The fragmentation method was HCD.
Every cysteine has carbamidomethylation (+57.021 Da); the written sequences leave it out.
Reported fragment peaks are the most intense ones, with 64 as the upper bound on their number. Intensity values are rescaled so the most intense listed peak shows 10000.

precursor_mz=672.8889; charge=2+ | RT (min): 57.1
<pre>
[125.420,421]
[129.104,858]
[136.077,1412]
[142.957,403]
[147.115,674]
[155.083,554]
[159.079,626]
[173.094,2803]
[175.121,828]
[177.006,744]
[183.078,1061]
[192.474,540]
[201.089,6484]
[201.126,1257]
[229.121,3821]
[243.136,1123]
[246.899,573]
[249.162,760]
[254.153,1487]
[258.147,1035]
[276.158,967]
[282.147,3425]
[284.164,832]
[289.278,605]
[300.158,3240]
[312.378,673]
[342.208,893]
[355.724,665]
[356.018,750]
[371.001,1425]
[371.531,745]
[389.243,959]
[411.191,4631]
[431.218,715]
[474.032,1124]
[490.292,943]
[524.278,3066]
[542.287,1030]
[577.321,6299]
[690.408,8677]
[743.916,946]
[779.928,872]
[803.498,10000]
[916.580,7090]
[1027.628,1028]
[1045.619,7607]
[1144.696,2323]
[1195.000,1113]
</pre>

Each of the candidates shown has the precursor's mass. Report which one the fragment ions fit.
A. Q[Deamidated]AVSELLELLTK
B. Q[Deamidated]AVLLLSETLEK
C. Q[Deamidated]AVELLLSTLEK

(C)
b and y ions matched in the spectrum: 5 for A, 8 for B and 13 for C.

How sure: 0.99
What each peak is:
803.50,y7
690.41,y6
1045.62,y9
916.58,y8
201.09,b2
577.32,y5
411.19,b4-H2O
229.12,int(VE)
282.15,b3-H2O
300.16,b3
524.28,b5-H2O
173.09,a2
1144.70,y10
201.13,int(LS)
243.14,int(EL)
183.08,b2-H2O
258.15,y2-H2O
542.29,b5
276.16,y2
389.24,y3
490.29,y4
342.21,int(VEL)
129.10,y1-H2O
431.22,int(STLE)
147.12,y1